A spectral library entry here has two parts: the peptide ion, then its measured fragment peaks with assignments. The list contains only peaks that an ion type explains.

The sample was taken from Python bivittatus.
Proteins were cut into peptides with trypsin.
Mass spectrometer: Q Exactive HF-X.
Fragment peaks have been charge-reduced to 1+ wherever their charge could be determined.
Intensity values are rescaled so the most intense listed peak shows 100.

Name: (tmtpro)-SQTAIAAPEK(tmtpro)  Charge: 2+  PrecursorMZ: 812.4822
305.214 16 intact tag
364.251 3 a1
392.246 16 b1
451.320 28 y1
492.310 3 a2
520.306 11 b2
580.362 3 y2
593.360 3 a3
621.354 17 b3
664.396 6 a4
674.379 5 b4-H2O
677.415 98 y3
692.390 43 b4
748.452 36 y4
777.481 6 a5
805.474 43 b5
819.489 30 y5
876.511 50 b6
932.574 9 y6
947.548 52 b7
1003.610 5 y7
1104.658 5 y8
1173.643 4 b9
1623.957 100 precursor
Confidence: 0.99

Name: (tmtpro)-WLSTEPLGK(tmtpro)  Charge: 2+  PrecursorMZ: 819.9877
159.092 5 immonium W
305.215 30 intact tag
451.320 32 y1
463.299 28 a1
491.294 66 b1
508.342 40 y2
576.383 5 a2
604.378 33 b2
621.426 6 y3
673.399 5 b3-H2O
691.411 19 b3
718.479 100 y4
764.464 4 a4
774.448 9 b4-H2O
792.458 14 b4
829.511 8 y5-H2O
847.521 10 y5
893.505 11 a5
903.490 11 b5-H2O
921.501 47 b5
948.569 11 y6
1018.551 3 b6
1035.602 22 y7
1131.637 8 b7
1148.685 16 y8
1188.661 4 b8
1638.973 78 precursor
Confidence: 0.99

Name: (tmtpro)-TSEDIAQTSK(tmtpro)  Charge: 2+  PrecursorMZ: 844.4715
305.214 7 intact tag
378.267 2 a1
406.262 9 b1
451.320 11 y1
493.294 3 b2
538.352 10 y2
594.341 1 a3
622.337 5 b3
639.400 13 y3
737.364 26 b4
749.447 1 y4-H2O
750.432 2 y4-NH3
767.458 9 y4
838.496 13 y5
850.448 13 b5
921.485 12 b6
951.579 9 y6
1021.547 2 a7
1049.542 10 b7
1066.608 3 y7
1132.580 2 b8-H2O
1150.590 5 b8
1195.652 2 y8
1219.611 1 b9-H2O
1237.630 2 b9
1282.682 4 y9
1687.936 100 precursor
Confidence: 0.99

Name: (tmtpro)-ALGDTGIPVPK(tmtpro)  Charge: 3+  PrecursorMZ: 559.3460
169.134 28 int(PV-CO)
197.129 10 int(PV)
305.214 5 intact tag
348.257 2 a1
376.252 11 b1
451.320 16 y1
489.336 11 b2
546.360 7 b3
548.373 100 y2
647.441 2 y3
661.384 11 b4
744.420 5 b5-H2O
744.494 10 y4
762.432 6 b5
791.459 1 a6
801.443 8 b6-H2O
819.453 48 b6
904.542 8 a7
932.537 12 b7
Confidence: 0.99

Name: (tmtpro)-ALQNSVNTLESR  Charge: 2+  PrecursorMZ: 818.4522
112.087 11 immonium R-NH3
158.092 15 y1-NH3
175.119 85 y1
262.151 100 y2
305.214 85 intact tag
348.257 26 a1
376.252 97 b1
489.336 50 b2
617.395 31 b3
719.370 16 y6
731.438 12 b4
917.538 12 b6
918.548 13 b6 isotope
1031.580 15 b7
1132.629 11 b8
1374.750 14 b10
Confidence: 0.99

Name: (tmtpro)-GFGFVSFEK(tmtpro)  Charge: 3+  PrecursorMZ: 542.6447
120.081 100 immonium F
169.097 5 int(VS-H2O)
187.108 3 int(VS)
207.113 28 int(SF-CO)
226.164 1 y1++
235.108 6 int(SF)
249.123 5 int(FE-CO)
277.118 2 int(FE)
305.214 11 intact tag
362.235 5 b1
451.320 53 y1
481.309 3 a2
509.304 10 b2
562.352 13 y2-H2O
566.326 61 b3
580.363 46 y2
685.399 36 a4
713.394 92 b4
727.431 13 y3
796.457 1 y4-H2O
812.461 14 b5
814.463 21 y4
881.483 8 b6-H2O
899.492 3 b6
Confidence: 0.99